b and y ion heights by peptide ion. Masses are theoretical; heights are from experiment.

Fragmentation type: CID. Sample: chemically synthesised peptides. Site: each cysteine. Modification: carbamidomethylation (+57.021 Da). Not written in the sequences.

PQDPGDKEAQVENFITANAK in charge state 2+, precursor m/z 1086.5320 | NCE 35
341.146=3.0 <b3>
504.278=5.0 <y5>
610.247=7.0 <b6>
617.362=3.0 <y6>
738.342=2.0 <b7>
764.430=2.0 <y7>
781.912=2.0 <y14^2>
834.897=2.0 <b15^2>
867.384=2.0 <b8>
867.936=1.0 <y16^2>
878.473=6.0 <y8>
916.463=100.0 <y17^2>
920.939=4.0 <b17^2>
938.421=4.0 <b9>
973.976=9.0 <y18^2>
977.961=3.0 <b18^2>
1007.516=9.0 <y9>
1013.479=5.0 <b19^2>
1038.006=3.0 <y19^2>
1066.480=5.0 <b10>
1106.584=6.0 <y10>
1165.548=6.0 <b11>
1234.643=4.0 <y11>
1294.591=4.0 <b12>
1305.680=14.0 <y12>
1408.634=2.0 <b13>
1434.722=9.0 <y13>
1562.817=16.0 <y14>
1668.786=7.0 <b15>
1831.918=10.0 <y17>
1840.871=4.0 <b17>

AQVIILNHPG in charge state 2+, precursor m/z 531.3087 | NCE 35
173.092=9.0 <y2>
200.103=44.0 <b2>
299.171=50.0 <b3>
310.151=16.0 <y3>
412.255=45.0 <b4>
424.194=51.0 <y4>
431.761=6.0 <y8^2>
445.266=4.0 <b8^2>
493.793=7.0 <b9^2>
495.790=10.0 <y9^2>
537.278=36.0 <y5>
638.424=31.0 <b6>
650.362=74.0 <y6>
752.466=13.0 <b7>
763.446=100.0 <y7>
862.515=86.0 <y8>
889.525=26.0 <b8>

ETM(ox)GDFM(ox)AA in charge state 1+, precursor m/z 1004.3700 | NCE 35
378.133=2.4 <b3>
455.196=10.8 <y4>
550.181=4.8 <b5>
627.244=7.2 <y6>
697.250=24.1 <b6>
774.280=30.1 <y7>
844.285=38.5 <b7>
915.322=100.0 <b8>

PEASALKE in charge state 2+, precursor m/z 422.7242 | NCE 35
148.060=12.0 <y1>
227.103=49.0 <b2>
276.155=20.0 <y2>
298.140=30.0 <b3>
309.676=2.0 <y6^2>
349.198=5.0 <b7^2>
374.198=3.0 <y7^2>
385.172=7.0 <b4>
389.239=8.0 <y3>
456.209=10.0 <b5>
460.277=6.0 <y4>
547.309=19.0 <y5>
569.293=53.0 <b6>
618.346=100.0 <y6>
697.388=19.0 <b7>
747.388=22.0 <y7>

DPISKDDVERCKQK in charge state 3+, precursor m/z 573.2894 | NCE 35
474.258=55.5 <y7^2>
531.772=27.8 <y8^2>
541.298=5.6 <b5>
589.285=5.6 <y9^2>
653.333=22.2 <y10^2>
656.325=16.7 <b6>
696.849=100.0 <y11^2>
719.398=5.6 <y5>
722.348=22.2 <b12^2>
753.391=27.8 <y12^2>
771.352=16.7 <b7>
786.378=22.2 <b13^2>

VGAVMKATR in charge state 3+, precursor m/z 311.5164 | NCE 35
157.097=2.0 <b2>
293.673=1.0 <b6^2>
303.673=1.0 <y5^2>
347.204=2.0 <y3>
353.207=4.0 <y6^2>
388.726=13.0 <y7^2>
417.237=100.0 <y8^2>

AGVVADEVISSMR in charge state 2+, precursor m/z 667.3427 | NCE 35
228.134=10.0 <b3>
306.159=9.0 <y2>
327.203=12.0 <b4>
393.191=53.0 <y3>
398.240=18.0 <b5>
411.213=3.0 <y7^2>
468.726=2.0 <y8^2>
480.223=100.0 <y4>
504.245=16.0 <y9^2>
513.267=9.0 <b6>
553.779=23.0 <y10^2>
593.308=57.0 <y5>
603.313=18.0 <y11^2>
631.824=8.0 <y12^2>
642.309=22.0 <b7>
692.376=29.0 <y6>
741.378=40.0 <b8>
821.419=19.0 <y7>
854.462=78.0 <b9>
936.445=84.0 <y8>
941.494=36.0 <b10>
1007.483=72.0 <y9>
1028.526=4.0 <b11>
1106.551=22.0 <y10>
1159.566=3.0 <b12>

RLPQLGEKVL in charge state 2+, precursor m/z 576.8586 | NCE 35
231.170=3.0 <y2>
270.192=4.0 <b2>
359.265=3.0 <y3>
461.777=3.0 <b8^2>
495.304=6.0 <b4>
511.311=100.0 <b9^2>
545.329=3.0 <y5>
608.388=10.0 <b5>
658.413=1.0 <y6>
665.409=4.0 <b6>
794.452=26.0 <b7>
883.525=2.0 <y8>
922.547=16.0 <b8>

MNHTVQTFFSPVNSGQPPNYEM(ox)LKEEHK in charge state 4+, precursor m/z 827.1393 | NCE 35
480.224=4.0 <b8^2>
510.913=3.0 <y12^3>
542.257=1.0 <y4>
553.758=3.0 <b9^2>
583.266=5.0 <b5>
597.274=10.0 <b10^2>
639.632=2.0 <y16^3>
645.800=2.0 <b11^2>
668.814=2.0 <y10^2>
670.352=3.0 <y5>
695.335=10.0 <b12^2>
705.005=100.0 <y18^3>
711.324=3.0 <b6>
717.340=3.0 <y11^2>
734.016=48.0 <y19^3>
752.356=6.0 <b13^2>
765.867=77.0 <y12^2>
783.436=20.0 <y6>
795.872=14.0 <b14^2>
812.372=5.0 <b7>
858.406=31.0 <y14^2>
865.744=3.0 <y22^3>
888.412=19.0 <b16^2>
901.923=22.0 <y15^2>
908.431=3.0 <y23^3>
941.453=4.0 <y24^3>
959.440=55.0 <b8>
965.114=2.0 <b25^3>
975.136=1.0 <y25^3>
1008.128=2.0 <b26^3>
1008.478=11.0 <y17^2>
1020.822=1.0 <y26^3>
1057.005=75.0 <y18^2>
1059.514=4.0 <y8>
1100.521=29.0 <y19^2>
1106.509=14.0 <b9>
1174.055=19.0 <y20^2>
1193.541=21.0 <b10>
1247.589=2.0 <y21^2>
1389.662=2.0 <b12>

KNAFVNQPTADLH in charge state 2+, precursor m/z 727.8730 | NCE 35
243.145=11.8 <b2>
269.161=29.0 <y2>
314.182=1.3 <b3>
327.166=2.6 <y6^2>
337.685=1.3 <b6^2>
384.188=9.2 <y3>
391.196=1.3 <y7^2>
450.240=2.6 <b8^2>
455.225=5.3 <y4>
461.251=10.5 <b4>
497.751=22.4 <y9^2>
556.273=5.3 <y5>
560.319=23.7 <b5>
571.285=10.5 <y10^2>
593.796=7.9 <b11^2>
606.804=5.3 <y11^2>
650.338=2.6 <b12^2>
653.325=100.0 <y6>
663.826=17.1 <y12^2>
674.362=17.1 <b6>
781.384=5.3 <y7>
802.421=34.2 <b7>
895.427=56.6 <y8>
899.473=2.6 <b8>
994.495=32.9 <y9>
1000.521=6.6 <b9>
1071.558=13.2 <b10>
1141.564=18.4 <y10>
1186.585=69.7 <b11>
1212.601=17.1 <y11>
1299.669=61.9 <b12>
1326.644=23.7 <y12>

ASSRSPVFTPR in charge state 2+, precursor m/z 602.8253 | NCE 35
175.119=9.7 <y1>
246.108=3.2 <b3>
272.172=19.4 <y2>
373.219=19.4 <y3>
402.210=35.5 <b4>
480.275=12.9 <y8^2>
489.242=25.8 <b5>
515.769=6.5 <b10^2>
520.288=25.8 <y4>
523.791=16.1 <y9^2>
567.307=12.9 <y10^2>
586.294=12.9 <b6>
619.356=6.5 <y5>
685.363=16.1 <b7>
716.409=93.6 <y6>
803.441=100.0 <y7>
832.431=35.5 <b8>
933.479=74.2 <b9>
1030.532=19.4 <b10>

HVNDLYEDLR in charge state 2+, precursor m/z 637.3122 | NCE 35
237.135=24.0 <b2>
288.203=71.0 <y2>
403.230=5.0 <y3>
466.204=15.0 <b4>
532.273=5.0 <y4>
579.289=10.0 <b5>
695.336=14.0 <y5>
742.352=6.0 <b6>
808.420=22.0 <y6>
871.394=6.0 <b7>
923.447=10.0 <y7>
986.421=100.0 <b8>
1037.490=94.0 <y8>
1099.505=2.0 <b9>
1136.558=15.0 <y9>